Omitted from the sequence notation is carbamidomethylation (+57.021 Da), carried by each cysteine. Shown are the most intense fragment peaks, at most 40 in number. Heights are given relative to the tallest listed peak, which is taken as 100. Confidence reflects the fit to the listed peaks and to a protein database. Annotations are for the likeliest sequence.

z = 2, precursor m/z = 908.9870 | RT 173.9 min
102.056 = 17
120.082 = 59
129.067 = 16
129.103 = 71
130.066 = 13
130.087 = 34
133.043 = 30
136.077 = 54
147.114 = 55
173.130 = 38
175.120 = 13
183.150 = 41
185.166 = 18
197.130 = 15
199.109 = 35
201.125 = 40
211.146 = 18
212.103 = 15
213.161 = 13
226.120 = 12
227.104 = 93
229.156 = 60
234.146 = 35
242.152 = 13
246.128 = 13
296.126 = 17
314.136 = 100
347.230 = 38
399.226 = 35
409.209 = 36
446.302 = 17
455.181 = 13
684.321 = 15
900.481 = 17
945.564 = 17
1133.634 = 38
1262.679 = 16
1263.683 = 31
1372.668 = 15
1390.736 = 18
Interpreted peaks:
- y1, 147.114
- y2, 234.146
- y3, 347.230
- y4, 446.302
- y9, 945.564
- y11, 1133.634
- y12, 1262.679
- y13, 1390.736
- b2, 227.104
- b3, 314.136
- b6, 684.321
- y1-H2O, 129.103
- y1-NH3, 130.087
- b3-H2O, 296.126
- b4-H2O, 409.209
- a2, 199.109
- precursor-NH3++, 900.481
- internal SI-CO, 173.130
- internal VL-CO, 185.166
- internal SI, 201.125
- internal VL, 213.161
- internal IQ, 242.152
- immonium E, 102.056
Hits:
* PQ[Deamidated]SIQESTGSIIEVLSK | high, 99%
Modified residues: deamidation on Q2 | Chemical formula: C78H133N19O30 | Theoretical neutral mass: 1815.9466 Da | Bond coverage: 10 of 16 | Residues the ladder does not order: P1-Q2, S7-T8, G9-E13

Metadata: The sample originates from Homo sapiens. Sample conditions: method: Q Exactive, LC-MS/MS. Protein cleavage by trypsin. Acquired with HCD fragmentation.